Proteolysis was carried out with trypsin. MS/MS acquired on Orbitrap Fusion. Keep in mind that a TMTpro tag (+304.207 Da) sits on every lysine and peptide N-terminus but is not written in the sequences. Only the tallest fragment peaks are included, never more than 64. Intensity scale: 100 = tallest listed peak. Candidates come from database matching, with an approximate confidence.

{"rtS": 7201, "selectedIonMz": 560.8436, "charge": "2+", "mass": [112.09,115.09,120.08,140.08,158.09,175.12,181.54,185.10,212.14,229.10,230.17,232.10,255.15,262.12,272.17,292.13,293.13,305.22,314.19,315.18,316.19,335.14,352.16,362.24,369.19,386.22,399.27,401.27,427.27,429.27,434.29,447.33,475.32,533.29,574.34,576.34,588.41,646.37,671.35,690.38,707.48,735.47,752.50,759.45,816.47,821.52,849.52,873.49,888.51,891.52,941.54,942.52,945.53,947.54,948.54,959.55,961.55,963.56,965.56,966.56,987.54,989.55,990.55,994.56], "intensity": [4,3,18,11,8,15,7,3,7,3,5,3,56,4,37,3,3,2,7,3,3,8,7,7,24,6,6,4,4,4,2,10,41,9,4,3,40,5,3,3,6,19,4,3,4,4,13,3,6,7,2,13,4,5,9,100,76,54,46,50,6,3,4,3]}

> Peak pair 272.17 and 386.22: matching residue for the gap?
Subtraction gives 114.05, which matches the residue mass of asparagine (N) (114.04).

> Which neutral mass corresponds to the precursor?
Using (m/z − 1.00728) × 2, the mass is 1119.673 Da.

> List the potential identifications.
GLIFNPR
Reliability: confident
Other contenders: nothing close

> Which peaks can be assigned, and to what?
175.12 = y1, 272.17 = y2, 386.22 = y3, 533.29 = y4, 646.37 = y5, 759.45 = y6, 362.24 = b1, 475.32 = b2, 588.41 = b3, 735.47 = b4, 849.52 = b5, 158.09 = y1-17, 255.15 = y2-17, 369.19 = y3-17, 447.33 = a2, 707.48 = a4, 821.52 = a5, 112.09 = immonium R-17, 120.08 = immonium F, 305.22 = tag ion